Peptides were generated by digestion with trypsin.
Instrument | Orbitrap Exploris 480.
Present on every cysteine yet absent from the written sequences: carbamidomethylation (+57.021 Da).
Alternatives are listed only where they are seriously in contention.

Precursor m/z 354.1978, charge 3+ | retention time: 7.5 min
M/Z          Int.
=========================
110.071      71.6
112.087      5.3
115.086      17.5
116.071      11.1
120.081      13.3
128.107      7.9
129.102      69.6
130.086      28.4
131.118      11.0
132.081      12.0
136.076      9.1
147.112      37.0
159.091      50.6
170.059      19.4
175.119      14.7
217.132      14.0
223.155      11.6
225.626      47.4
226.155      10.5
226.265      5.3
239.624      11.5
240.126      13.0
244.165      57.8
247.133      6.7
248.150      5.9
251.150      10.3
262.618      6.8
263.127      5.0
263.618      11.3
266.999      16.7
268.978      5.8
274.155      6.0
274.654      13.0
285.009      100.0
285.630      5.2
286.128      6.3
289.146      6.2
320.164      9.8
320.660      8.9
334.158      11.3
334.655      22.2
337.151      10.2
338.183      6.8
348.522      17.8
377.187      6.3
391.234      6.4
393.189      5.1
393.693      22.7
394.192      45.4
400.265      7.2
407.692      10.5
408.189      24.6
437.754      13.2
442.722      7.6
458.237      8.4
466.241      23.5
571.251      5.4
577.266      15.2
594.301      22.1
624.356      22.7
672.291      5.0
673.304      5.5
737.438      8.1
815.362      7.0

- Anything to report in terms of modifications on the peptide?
  No, none to report.

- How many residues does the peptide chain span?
  It contains 8 residues.

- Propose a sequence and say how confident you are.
  WHLSHRPK [secure, 99%]

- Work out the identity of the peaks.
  [(110.07, "H immonium"), (112.09, "R-NH3 immonium"), (129.10, "y1-H2O"), (130.09, "y1-NH3"), (147.11, "y1"), (159.09, "W immonium"), (226.16, "y2-H2O"), (244.17, "y2"), (338.18, "internal HLS"), (348.52, "p-NH3^3"), (400.27, "y3"), (437.75, "y7^2"), (624.36, "y5"), (737.44, "y6")]

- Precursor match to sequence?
  The calculated m/z equals 354.1982; accordingly, the error equals -1.0 ppm.